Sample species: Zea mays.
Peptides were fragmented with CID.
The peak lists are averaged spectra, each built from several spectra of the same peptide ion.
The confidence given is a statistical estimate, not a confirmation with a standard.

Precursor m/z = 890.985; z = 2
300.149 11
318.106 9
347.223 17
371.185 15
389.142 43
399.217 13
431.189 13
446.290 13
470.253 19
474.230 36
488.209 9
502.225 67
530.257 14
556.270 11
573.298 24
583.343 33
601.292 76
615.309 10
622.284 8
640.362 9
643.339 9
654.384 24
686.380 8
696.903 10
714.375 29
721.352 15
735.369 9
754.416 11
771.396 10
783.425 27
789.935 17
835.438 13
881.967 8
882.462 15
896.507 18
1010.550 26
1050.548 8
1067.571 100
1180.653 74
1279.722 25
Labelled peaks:
ion	m/z
y3 +LSK	347.223
y4 +V	446.290
y5 +H	583.343
y6 +A	654.384
y7 +E	783.425
y8 +L	896.507
y9 +N	1010.550
y10 +G	1067.571
y11 +L	1180.653
y12 +V	1279.722
y12^2+	640.362
y13^2+ +L	696.903
y14^2+ +D	754.416
y15^2+ +A	789.935
b4	389.142
b5 +L	502.225
b6 +V	601.292
b7 +L	714.375
b8 +G	771.396
y10-NH3	1050.548
a5	474.230
a6	573.298
a7	686.380
parent-H2O^2+	881.967
parent-NH3^2+	882.462
internal ADL	300.149
internal MAD	318.106
internal ADLV	399.217
internal MADL	431.189
Best hit: AMADLVLGNLEAHVLSK
Posterior probability: 0.99
PTMs: none; Molecular formula: C78H133N21O24S; Monoisotopic mass: 1779.9553 Da; Backbone bonds with an ion: 13 of 16